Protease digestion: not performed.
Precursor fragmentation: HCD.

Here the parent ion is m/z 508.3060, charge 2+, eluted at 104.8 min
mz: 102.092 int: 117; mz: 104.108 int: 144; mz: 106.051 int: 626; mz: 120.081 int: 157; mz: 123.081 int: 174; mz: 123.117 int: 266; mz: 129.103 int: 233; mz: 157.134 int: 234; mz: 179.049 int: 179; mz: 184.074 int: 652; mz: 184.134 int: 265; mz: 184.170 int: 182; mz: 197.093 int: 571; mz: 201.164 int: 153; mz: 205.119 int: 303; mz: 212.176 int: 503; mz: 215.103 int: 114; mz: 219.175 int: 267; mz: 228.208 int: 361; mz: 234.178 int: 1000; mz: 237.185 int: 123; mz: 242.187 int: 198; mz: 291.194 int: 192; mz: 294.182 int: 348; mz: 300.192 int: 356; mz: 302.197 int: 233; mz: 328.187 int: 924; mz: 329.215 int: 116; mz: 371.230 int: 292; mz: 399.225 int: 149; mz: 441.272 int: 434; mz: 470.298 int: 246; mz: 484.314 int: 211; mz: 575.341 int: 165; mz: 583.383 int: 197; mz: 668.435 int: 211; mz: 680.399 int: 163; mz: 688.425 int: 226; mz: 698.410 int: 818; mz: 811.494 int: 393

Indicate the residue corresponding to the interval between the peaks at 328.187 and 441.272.
The gap equals 113.085 and corresponds to leucine or isoleucine (L/I), which has a residue mass of 113.084.

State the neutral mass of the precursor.
With 1.00728 as the proton mass, (m/z − 1.00728) × 2 = 1014.597 Da.

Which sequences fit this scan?
[+42.0106]-TAIIKEIVS
Posterior probability: 0.99
Close rivals: n/a

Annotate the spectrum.
106.051 = y(1), 205.119 = y(2), 575.341 = y(5), 688.425 = y(6), 215.103 = b(2), 328.187 = b(3), 441.272 = b(4), 698.410 = b(6), 811.494 = b(7), 197.093 = b(2)-H2O, 680.399 = b(6)-H2O, 300.192 = a(3), 242.187 = int. IK, 371.230 = int. IKE, 470.298 = int. KEIV, 484.314 = int. IIKE

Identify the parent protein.
Phosphatidylinositol 3,4,5-trisphosphate 3-phosphatase and dual-specificity protein phosphatase PTEN (Pten, O08586), residues 2 to 10.

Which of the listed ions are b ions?
b2, b3, b4, b6 and b7.

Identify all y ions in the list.
y1, y2, y5 and y6.

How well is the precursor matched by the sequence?
A theoretical m/z of 508.3053 puts the error at +1.3 ppm.